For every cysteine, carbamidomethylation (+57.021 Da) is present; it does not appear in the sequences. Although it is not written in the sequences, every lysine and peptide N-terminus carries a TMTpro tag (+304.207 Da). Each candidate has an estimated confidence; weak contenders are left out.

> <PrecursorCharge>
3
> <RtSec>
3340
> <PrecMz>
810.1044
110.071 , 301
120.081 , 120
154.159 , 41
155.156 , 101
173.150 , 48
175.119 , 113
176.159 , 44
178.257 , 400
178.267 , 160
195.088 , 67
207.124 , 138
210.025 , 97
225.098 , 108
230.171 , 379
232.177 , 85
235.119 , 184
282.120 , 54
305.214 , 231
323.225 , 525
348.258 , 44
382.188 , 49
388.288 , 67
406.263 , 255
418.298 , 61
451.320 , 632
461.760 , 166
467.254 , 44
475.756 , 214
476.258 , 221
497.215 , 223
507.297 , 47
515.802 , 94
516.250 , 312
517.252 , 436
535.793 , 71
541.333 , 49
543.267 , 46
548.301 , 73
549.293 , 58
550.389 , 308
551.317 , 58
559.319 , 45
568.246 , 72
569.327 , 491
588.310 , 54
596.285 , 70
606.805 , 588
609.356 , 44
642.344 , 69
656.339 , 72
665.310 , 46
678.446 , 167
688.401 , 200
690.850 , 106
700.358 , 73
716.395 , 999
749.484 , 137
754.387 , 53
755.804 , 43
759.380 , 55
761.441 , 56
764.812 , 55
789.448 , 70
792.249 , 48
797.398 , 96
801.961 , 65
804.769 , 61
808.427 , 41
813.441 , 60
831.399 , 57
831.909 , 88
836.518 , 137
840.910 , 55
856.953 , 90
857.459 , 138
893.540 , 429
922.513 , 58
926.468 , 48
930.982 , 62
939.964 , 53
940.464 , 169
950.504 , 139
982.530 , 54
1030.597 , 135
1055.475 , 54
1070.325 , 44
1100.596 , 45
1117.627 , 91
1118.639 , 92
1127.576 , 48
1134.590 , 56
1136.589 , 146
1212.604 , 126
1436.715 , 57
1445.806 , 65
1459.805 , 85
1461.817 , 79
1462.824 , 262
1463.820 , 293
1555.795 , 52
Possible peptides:
  TYFPHFDVSHGSAQVK | very strong
Molecular formula: C100[13C]14H168N24[15N]4O30
Theoretical neutral mass: 2427.2832 Da
Mass error: +3.4 ppm
Explained intensity: 57%
Backbone bonds with an ion: 15 of 15
Precursor neutral mass: 2427.291 Da
Peak identities: 716.395 (b3); 451.320 (y1); 606.805 (b7^2); 569.327 (b2); 893.540 (y6); 550.389 (y2); 110.071 (immonium H); 406.263 (b1); 305.214 (cleaved tag); 497.215 (PHFD internal); 476.258 (b5^2 M+1); 475.756 (b5^2); 688.401 (a3); 235.119 (PH internal); 678.446 (y3); 950.504 (b5); 207.124 (PH-28 internal); 857.459 (y13^2 M+1); 836.518 (y5); 749.484 (y4); 1030.597 (y7); 1212.604 (b7); 120.081 (immonium F); 225.098 (SH internal); 690.850 (b9-18^2); 515.802 (y7^2); 1118.639 (y8 M+1); 1117.627 (y8); 856.953 (y13^2); 656.339 (b8^2); 596.285 (PHFDV internal); 195.088 (HG internal); 813.441 (b4); 922.513 (a5); 551.317 (b2-18); 549.293 (b6^2); 831.399 (b12-18^2); 759.380 (b10-18^2); 282.120 (SHG internal); 939.964 (b14^2); 541.333 (a2); 382.188 (FPH internal); 1100.596 (y8-17); 559.319 (y8^2); 808.427 (y12^2)

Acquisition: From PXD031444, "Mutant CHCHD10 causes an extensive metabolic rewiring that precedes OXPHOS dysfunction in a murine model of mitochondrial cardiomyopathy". The sample was obtained from Mus musculus. Conditions of this sample: material: heart. Proteins were proteolysed with trypsin. These are HCD spectra acquired on Orbitrap Fusion Lumos.